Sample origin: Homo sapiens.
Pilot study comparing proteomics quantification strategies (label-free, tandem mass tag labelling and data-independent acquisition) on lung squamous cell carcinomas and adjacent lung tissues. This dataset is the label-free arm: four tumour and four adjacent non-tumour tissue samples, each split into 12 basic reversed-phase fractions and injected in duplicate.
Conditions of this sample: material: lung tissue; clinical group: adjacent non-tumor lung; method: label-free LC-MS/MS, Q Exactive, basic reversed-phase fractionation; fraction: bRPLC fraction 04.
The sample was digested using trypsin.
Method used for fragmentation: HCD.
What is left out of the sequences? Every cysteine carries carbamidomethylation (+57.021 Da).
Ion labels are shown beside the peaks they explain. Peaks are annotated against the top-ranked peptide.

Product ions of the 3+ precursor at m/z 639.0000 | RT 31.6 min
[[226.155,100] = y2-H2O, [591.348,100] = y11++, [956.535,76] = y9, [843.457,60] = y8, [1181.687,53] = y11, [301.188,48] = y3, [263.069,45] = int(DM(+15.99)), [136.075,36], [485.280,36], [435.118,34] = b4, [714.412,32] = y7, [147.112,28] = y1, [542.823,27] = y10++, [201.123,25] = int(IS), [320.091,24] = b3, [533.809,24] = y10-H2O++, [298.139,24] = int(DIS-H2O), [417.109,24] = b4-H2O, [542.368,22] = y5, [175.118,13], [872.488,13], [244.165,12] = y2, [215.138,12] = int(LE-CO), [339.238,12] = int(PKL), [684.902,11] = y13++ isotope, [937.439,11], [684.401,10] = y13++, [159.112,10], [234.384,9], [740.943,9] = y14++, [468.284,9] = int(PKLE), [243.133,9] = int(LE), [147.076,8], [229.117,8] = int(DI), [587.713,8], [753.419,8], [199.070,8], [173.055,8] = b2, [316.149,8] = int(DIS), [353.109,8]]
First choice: GDM(+15.99)DISVPKLEGDLKGPK
Confidence: 99%
Precursor mass error: +0.7 ppm
Explained intensity: 84%
Cleavages seen: 13 of 17
Protein's organism: Homo sapiens
Measured neutral mass: 1913.978 Da
Order not shown by the fragments: G1-D2, S6-V7, G12-D13, L14-K15